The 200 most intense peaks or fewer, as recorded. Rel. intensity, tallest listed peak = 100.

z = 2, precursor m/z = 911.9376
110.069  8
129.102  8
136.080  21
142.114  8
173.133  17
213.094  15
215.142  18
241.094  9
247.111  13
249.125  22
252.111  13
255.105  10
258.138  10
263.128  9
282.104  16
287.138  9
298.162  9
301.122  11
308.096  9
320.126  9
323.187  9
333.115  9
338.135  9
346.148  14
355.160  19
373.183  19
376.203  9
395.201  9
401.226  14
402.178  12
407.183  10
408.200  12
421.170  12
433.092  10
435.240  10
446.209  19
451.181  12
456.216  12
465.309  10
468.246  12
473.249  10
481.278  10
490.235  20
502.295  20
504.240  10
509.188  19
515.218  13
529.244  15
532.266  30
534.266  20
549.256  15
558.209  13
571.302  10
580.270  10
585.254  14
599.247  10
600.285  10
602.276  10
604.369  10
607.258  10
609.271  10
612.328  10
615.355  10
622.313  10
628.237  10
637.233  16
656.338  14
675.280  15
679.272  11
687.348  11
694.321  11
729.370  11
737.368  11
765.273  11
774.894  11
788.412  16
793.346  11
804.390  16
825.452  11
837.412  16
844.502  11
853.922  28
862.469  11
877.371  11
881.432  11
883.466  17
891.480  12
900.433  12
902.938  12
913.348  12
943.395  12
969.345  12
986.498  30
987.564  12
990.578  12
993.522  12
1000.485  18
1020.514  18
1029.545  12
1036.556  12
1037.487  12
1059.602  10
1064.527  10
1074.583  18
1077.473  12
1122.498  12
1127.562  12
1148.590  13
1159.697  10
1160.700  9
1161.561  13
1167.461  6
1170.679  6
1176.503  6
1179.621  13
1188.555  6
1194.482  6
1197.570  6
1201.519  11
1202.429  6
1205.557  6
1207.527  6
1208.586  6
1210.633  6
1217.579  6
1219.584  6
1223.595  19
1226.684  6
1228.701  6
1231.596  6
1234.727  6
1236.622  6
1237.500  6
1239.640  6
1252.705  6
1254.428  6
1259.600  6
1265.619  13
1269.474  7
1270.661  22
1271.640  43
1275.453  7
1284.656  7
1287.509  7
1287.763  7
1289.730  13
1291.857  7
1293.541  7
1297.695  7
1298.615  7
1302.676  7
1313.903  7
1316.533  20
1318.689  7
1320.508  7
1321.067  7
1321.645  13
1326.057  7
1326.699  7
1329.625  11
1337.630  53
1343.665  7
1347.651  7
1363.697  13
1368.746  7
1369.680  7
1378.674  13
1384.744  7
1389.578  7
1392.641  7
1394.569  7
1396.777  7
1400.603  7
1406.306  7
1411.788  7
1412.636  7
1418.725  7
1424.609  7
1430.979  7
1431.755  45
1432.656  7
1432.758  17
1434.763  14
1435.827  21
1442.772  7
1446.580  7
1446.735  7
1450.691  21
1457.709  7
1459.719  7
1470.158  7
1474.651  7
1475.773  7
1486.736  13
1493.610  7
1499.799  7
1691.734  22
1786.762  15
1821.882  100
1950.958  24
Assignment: TVGDINTERPGMLDFTG, probability 0.90
Monoisotopic mass: 1821.8567 Da
Intensity explained: 15%
Protein's organism: Homo sapiens
Measured neutral mass: 1821.861 Da
Order taken from the database: T1-D4, P10-M12, D14-G17
Matched peaks: 173.133 a2, 355.160 b4-H2O, 373.183 b4, 421.170 y4-H2O, 468.246 b5-H2O, 534.266 y5-H2O, 600.285 b6, 774.894 y14-NH3^2, 837.412 y8, 902.938 p-H2O^2, 986.498 b9, 993.522 y9, 1122.498 y10, 1205.557 y11-H2O, 1223.595 y11, 1271.640 b12, 1337.630 y12, 1384.744 b13, 1432.656 y13-H2O, 1450.691 y13

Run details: The biological material was derived from Homo sapiens. Conditions of this sample: run type: fraction series; strain: IHW09093; material: HLA-homozygous B lymphoblastoid cells; medium: RPMI with 15% fetal bovine serum and sodium pyruvate; extract: HLA-DQ-bound peptides (SPVL3 antibody affinity eluate); fraction: RP-HPLC fraction 22. Undigested sample; no protease applied. Recorded on TripleTOF 5600.